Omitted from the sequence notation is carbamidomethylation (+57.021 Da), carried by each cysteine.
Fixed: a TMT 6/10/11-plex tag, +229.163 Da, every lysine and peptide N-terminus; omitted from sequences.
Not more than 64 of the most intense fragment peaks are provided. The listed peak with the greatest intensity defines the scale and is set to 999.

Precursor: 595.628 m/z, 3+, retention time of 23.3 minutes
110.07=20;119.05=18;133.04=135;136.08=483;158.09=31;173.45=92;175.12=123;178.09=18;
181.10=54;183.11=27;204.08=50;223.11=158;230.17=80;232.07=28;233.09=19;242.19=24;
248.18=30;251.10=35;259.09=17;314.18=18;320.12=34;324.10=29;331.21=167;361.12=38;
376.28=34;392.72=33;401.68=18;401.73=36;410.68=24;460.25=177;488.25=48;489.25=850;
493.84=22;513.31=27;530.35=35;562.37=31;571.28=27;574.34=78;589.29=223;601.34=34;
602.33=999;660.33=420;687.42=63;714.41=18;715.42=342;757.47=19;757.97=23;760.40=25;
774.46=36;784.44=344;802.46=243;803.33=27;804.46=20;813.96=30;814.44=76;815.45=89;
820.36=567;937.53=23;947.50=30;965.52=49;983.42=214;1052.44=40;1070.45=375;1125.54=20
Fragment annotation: y1 175.12; y3 331.21; y4 460.25; y5 589.29; y6 660.33; y7 820.36; y7(2+) 410.68; y8 983.42; y9 1070.45; b3 489.25; b4 602.33; b5 715.42; b6 802.46; b7 965.52; b8 1125.54; y1-17 158.09; y3-17 314.18; y5-18 571.28; y7-18(2+) 401.68; y9-18 1052.44; b6-18 784.44; b7-18 947.50; a4 574.34; a5 687.42; a6 774.46; internal CA-28 204.08; internal SY-28 223.11; internal CA 232.07; internal SY-18 233.09; internal SY 251.10; internal EE 259.09; internal YC 324.10; internal CAE 361.12; imm(C(cam)) 133.04; imm(Y) 136.08; intact tag 230.17
Hits: {"SGDLISYCAEEGVR": "99%"}
Cleavages seen: 10 of 13
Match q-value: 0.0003

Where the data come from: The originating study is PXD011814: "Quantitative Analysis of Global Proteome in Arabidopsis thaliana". Sample species: Arabidopsis thaliana. The sample: material: seedling. Proteins were proteolysed with trypsin. The measurements used Q Exactive as the mass spectrometer and HCD for fragmentation.